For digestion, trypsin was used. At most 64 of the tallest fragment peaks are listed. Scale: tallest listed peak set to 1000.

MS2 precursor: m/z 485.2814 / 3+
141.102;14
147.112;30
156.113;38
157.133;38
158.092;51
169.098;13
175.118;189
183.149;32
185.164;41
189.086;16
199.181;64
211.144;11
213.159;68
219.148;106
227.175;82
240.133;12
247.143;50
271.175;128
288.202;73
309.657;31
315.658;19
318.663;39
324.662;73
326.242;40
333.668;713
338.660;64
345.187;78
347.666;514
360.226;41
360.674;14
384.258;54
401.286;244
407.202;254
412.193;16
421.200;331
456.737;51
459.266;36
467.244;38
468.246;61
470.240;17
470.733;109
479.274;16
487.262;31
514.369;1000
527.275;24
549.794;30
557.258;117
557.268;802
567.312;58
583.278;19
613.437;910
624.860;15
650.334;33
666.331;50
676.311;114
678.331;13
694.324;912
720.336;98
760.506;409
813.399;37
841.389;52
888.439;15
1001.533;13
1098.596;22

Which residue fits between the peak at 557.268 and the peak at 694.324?
Difference 137.056, in line with histidine (H) (residue mass 137.059).

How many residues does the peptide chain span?
12 residues in total.

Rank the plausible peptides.
STRPDHFVIILR (0.99)

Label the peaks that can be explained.
514.369: y4 | 694.324: b6 | 613.437: y5 | 557.268: b5 | 347.666: b6^2 | 760.506: y6 | 421.200: b7^2 | 401.286: y3 | 175.118: y1 | 271.175: y2-NH3 | 676.311: b6-H2O | 470.733: b8^2 | 219.148: internal FV-CO | 227.175: internal II | 345.187: b3 | 288.202: y2 | 213.159: internal VI | 199.181: internal II-CO | 338.660: b6-H2O^2 | 384.258: y3-NH3 | 841.389: b7 | 158.092: y1-NH3 | 247.143: internal FV | 666.331: a6 | 360.226: internal FVI | 185.164: internal VI-CO | 326.242: internal VII | 813.399: a7 | 527.275: b9^2 | 479.274: parent-H2O^3 | 412.193: b7-H2O^2 | 189.086: b2 | 624.860: y10-NH3^2

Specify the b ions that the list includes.
b2, b3, b5, b6, b7, b8 and b9.

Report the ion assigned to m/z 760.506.
The peak at m/z 760.506 is assigned to y6, which represents the last 6 residues (FVIILR), charge 1+.